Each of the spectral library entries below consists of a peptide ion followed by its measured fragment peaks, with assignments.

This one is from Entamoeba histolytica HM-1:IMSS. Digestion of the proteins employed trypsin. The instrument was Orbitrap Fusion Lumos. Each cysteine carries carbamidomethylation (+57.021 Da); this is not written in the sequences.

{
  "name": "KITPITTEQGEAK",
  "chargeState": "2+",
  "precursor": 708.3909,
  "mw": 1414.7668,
  "mz": [147.11,167.12,171.11,175.12,183.15,185.13,187.07,187.14,197.17,199.11,200.14,211.14,214.19,215.14,218.15,224.18,225.16,242.19,244.21,264.17,281.20,290.19,307.21,312.19,315.24,325.22,326.21,329.18,343.23,349.15,395.23,404.21,413.24,515.25,525.38,532.27,537.28,553.37,578.80,587.80,635.84,646.26,661.32,670.34,686.37,699.39,699.88,762.36,771.39,828.41,856.41,863.41,927.44,957.45,976.49,1055.53,1069.59,1073.55,1130.58,1156.59,1174.59,1198.63,1269.67,1287.68],
  "intensity": [94,48,41,21,56,247,18,19,119,26,18,40,44,39,147,71,30,117,26,22,91,29,91,53,77,51,52,19,263,18,23,64,24,18,22,91,129,26,36,129,21,20,53,42,30,48,64,124,23,25,62,343,51,37,125,55,21,1000,61,44,549,61,30,125],
  "label": ["y1","","TP-CO internal","","PI-CO internal","","GE internal","IT-CO internal","","TP internal","y2-H2O","PI internal","a2","IT internal","y2","b2-H2O","b2-NH3","b2","","","","","","ITP internal","a3","b3-H2O","b3-NH3","y3-H2O","b3","","","y4","TPIT internal","y5-NH3","a5","y5","y10(2+)","b5","y11-H2O(2+)","y11(2+)","y12-NH3(2+)","","y6","PITTEQ internal","","precursor-H2O(2+)","precursor-H2O(2+) M+1","y7","","","","y8","","","y9","y10-H2O","b10","y10","","y11-H2O","y11","b11","b12","y12"]
}
Certainty: 99%

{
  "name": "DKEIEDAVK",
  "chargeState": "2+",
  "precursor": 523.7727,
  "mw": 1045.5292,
  "mz": [110.07,112.08,120.08,129.07,129.10,130.09,136.08,147.11,149.04,157.13,159.08,167.06,169.06,175.12,186.09,187.07,187.11,187.14,209.09,215.10,226.12,240.13,244.13,244.21,245.08,246.18,258.14,258.16,261.16,276.16,285.13,295.66,299.06,300.06,300.20,301.06,303.06,316.11,317.22,353.18,373.17,418.19,419.03,432.24,457.75,466.26,491.29,514.77,549.29,561.29,590.32,645.32,674.37,705.34,723.41,724.42,785.41,801.37,803.41,820.32,831.38,864.40,909.46,946.41],
  "intensity": [195,142,77,58,1000,214,155,516,60,50,68,77,79,85,75,73,72,67,120,95,249,52,82,197,54,98,67,96,58,49,59,54,85,95,91,268,98,64,80,90,135,51,115,62,56,81,261,69,115,82,71,74,253,175,69,152,73,54,407,72,83,64,49,84],
  "label": ["","","","","y1-H2O","y1-NH3","","y1","","","","","","","","","","","","","b2-H2O","","b2","","","y2","","","","","","","","","","","","EDA internal","y3","","b3","","","y4","y8-NH3(2+)","y8(2+)","","precursor-H2O(2+)","","y5","","","y6","","","","y7-H2O","","y7","","","","",""]
}
Certainty: 99%

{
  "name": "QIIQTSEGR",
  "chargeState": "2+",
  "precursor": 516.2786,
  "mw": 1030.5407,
  "mz": [110.07,129.07,129.10,130.09,136.08,145.10,147.11,157.13,158.09,166.06,173.09,173.13,175.12,181.06,185.16,196.14,197.13,204.13,210.02,213.09,214.16,221.08,221.14,224.14,225.04,229.09,232.14,237.13,239.10,242.15,244.21,246.18,258.15,261.16,272.16,275.17,294.15,300.20,304.16,330.16,341.19,355.23,371.23,448.22,466.73,467.67,494.23,507.27,549.26,555.29,571.29,607.31,644.29,659.31,660.30,677.32,682.32,747.37,771.31,786.38,790.40,795.40,843.38,903.49],
  "intensity": [245,112,440,102,199,167,224,61,63,77,86,70,411,58,56,342,222,53,187,55,676,95,66,199,60,55,202,64,136,245,197,64,63,91,108,82,54,143,270,133,59,81,57,187,70,70,104,449,549,81,58,96,87,79,238,684,93,56,70,54,1000,108,90,70],
  "label": ["","","","","","","","","y1-NH3","","","","y1","","","","","","","","a2","","","b2-H2O","","","y2","","","b2","","","","","","","","","","y6-H2O(2+)","","b3","","y4","","","","precursor-H2O(2+)","y5","","","","","y6-H2O","y6-NH3","y6","","","","","y7","","","y8"]
}
Certainty: 99%

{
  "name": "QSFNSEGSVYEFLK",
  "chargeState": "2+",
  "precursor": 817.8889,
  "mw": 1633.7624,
  "mz": [157.13,159.08,171.08,171.11,173.13,175.12,183.15,186.12,188.10,197.13,198.09,199.07,201.12,211.14,215.14,216.10,217.13,228.13,229.12,230.11,244.09,244.21,245.13,249.16,258.11,260.20,262.12,277.15,293.11,300.20,329.18,357.18,391.20,407.27,415.16,440.18,460.18,513.27,531.28,536.31,547.21,699.37,741.41,762.37,808.88,840.48,845.44,916.47,942.49,976.48,1026.55,1041.52,1043.53,1071.53,1116.59,1158.57,1210.50,1211.50,1245.62,1253.67,1272.61,1332.66,1419.68,1433.70],
  "intensity": [87,83,164,84,230,214,114,124,119,119,213,146,250,138,141,214,163,151,89,131,136,1000,193,363,87,277,205,136,107,496,83,114,87,244,165,83,95,96,225,143,118,236,888,155,341,111,82,173,517,126,214,168,129,212,144,308,84,91,131,202,152,109,201,125],
  "label": ["","","","","","","","","a2","","b2-H2O","b2-NH3","","","","b2","","","","","","","","","","y2","","","","","","","","y3","","YEF internal","b4-NH3","","","y4","b5-NH3","y5","","","precursor-H2O(2+)","","","","y8","","","","","y9","","y10","b11-H2O","b11-H2O M+1","","","y11","","y12",""]
}
Certainty: 99%